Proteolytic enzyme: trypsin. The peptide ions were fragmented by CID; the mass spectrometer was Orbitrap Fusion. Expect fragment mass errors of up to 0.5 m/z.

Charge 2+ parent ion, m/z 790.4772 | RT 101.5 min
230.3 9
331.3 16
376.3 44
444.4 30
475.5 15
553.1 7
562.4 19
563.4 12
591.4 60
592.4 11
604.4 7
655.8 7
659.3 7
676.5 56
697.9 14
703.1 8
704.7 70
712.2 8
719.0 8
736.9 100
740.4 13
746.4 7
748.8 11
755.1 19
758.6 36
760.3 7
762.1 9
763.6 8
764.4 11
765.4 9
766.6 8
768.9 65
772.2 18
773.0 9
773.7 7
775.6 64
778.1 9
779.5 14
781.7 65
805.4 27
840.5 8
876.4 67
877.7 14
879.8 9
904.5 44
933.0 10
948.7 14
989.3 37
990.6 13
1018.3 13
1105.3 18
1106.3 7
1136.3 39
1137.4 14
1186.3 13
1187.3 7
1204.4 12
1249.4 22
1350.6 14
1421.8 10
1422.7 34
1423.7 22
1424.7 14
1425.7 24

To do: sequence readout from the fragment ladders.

The neutral mass calculated from the precursor m/z 790.4772 and charge 2+ is 1578.940 Da.

y series read C-terminus first; origin at water plus a proton (19.018):
y1 376.3: +357.3 = K(+229.16)
y2 475.5: +99.2 = V
y3 562.4: +86.9 = S
y4 676.5: +114.1 = N
y5 805.4: +128.9 = E
y6 876.4: +71.0 = A
y7 989.3: +112.9 = L/I
Last y ion to whole peptide (MH+): 590.6 = residues left unassigned

The b-ion series, read from the N-terminus, with a start of 1.007 (one proton):
b1 331.3: +330.3 = T with the terminal +229.16
b2 444.4: +113.1 = L/I
b3 591.4: +147.0 = F
b4 704.7: +113.3 = L/I
b5 775.6: +70.9 = A
b6 904.5: +128.9 = E

The peptide in the match is [TMT6plex]-TLFLAENSVK[TMT6plex], at 1578.939 Da by calculation. Telling L from I takes more than these masses.

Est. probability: 99%
Ion assignments: 376.3 (y1) | 475.5 (y2) | 562.4 (y3) | 676.5 (y4) | 805.4 (y5) | 876.4 (y6) | 989.3 (y7) | 331.3 (b1) | 444.4 (b2) | 591.4 (b3) | 704.7 (b4) | 775.6 (b5) | 904.5 (b6) | 659.3 (y4-NH3) | 990.6 (a7) | 781.7 (parent-H2O++) | 592.4 (b3 isotope)